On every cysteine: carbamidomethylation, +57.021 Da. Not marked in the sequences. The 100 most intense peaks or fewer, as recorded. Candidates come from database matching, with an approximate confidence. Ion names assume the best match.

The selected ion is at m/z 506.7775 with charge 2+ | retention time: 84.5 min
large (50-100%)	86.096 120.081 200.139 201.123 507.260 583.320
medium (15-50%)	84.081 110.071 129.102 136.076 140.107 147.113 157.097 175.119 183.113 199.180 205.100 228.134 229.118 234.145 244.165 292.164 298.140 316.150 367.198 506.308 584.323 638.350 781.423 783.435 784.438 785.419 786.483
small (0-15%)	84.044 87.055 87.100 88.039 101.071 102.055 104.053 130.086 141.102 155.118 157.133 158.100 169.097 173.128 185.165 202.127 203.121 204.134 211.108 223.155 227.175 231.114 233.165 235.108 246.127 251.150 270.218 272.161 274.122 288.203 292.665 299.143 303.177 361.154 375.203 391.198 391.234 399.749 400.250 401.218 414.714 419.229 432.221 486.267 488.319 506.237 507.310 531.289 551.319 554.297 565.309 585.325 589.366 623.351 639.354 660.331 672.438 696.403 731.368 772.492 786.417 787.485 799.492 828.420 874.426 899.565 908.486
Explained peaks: 86.096 is Imm-L/I, 87.100 is Imm-L/I isotope, 88.039 is a1, 175.119 is y1, 201.123 is a2, 202.127 is a2 isotope, 211.108 is b2-H2O, 229.118 is b2, 292.164 is y5^2, 292.665 is y5^2 isotope, 298.140 is b3-H2O, 299.143 is b3-H2O isotope, 316.150 is b3, 486.267 is y4, 565.309 is y5-H2O, 583.320 is y5, 584.323 is y5 isotope, 585.325 is y5 2nd isotope, 696.403 is y6, 783.435 is y7, 784.438 is y7 isotope
Candidates, best first:
1. DLSLPPVDR selected as M+1: 90%
Modified residues: none
Formula: C44H74N12O15
Calculated monoisotopic mass: 1010.5397 Da
Intensity explained: 34%
Precursor neutral mass: 1011.540 Da (M+1 peak)

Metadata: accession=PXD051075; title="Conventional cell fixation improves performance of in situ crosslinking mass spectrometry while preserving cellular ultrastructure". Species listed for the study: Escherichia coli and Homo sapiens. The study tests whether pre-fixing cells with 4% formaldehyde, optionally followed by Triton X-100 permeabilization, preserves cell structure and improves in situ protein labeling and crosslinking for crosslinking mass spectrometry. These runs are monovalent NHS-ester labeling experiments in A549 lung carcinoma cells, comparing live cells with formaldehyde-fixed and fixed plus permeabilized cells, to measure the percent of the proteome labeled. The sample: strain: A549; material: cells; treatment: no fixation; dose: 1 mM labeling reagent; time: 30 min labeling; medium: Ham's F-12K with 10% FBS. Peptides were generated by digestion with trypsin. Instrument used: Orbitrap Eclipse. Fragmentation used: HCD.